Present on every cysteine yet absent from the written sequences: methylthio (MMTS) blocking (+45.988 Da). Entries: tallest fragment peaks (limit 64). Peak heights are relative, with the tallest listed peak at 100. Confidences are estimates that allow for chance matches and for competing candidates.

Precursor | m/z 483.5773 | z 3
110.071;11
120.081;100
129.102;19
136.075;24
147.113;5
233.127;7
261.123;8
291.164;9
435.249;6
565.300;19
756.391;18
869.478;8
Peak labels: 147.113: y1 +K, 291.164: y3 +GS, 756.391: y7, 869.478: y8 +L, 435.249: y8^2, 565.300: y10^2 +PY, 129.102: y1-H2O, 233.127: internal PY-CO, 261.123: internal PY, 110.071: imm H, 120.081: imm F, 136.075: imm Y
Peptide call: FGDPYLHNTIGSK
Probability: 90%
Mods: none; Elemental formula: C66H97N17O20; Theoretical neutral mass: 1447.7096 Da; Precursor mass error: +0.3 ppm; Explained intensity: 100%; Backbone bonds with an ion: 5 of 12; Source protein: Golgi to ER traffic protein 4 (GET4, Q12125); Residues: 131-143

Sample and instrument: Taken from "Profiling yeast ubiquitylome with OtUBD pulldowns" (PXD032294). Organism: Saccharomyces cerevisiae. Recorded for this sample: material: whole cell lysate, affinity pulldown eluate; medium: YPD; time: mid-exponential phase. Proteins were digested with trypsin. For these measurements the instrument was Q Exactive.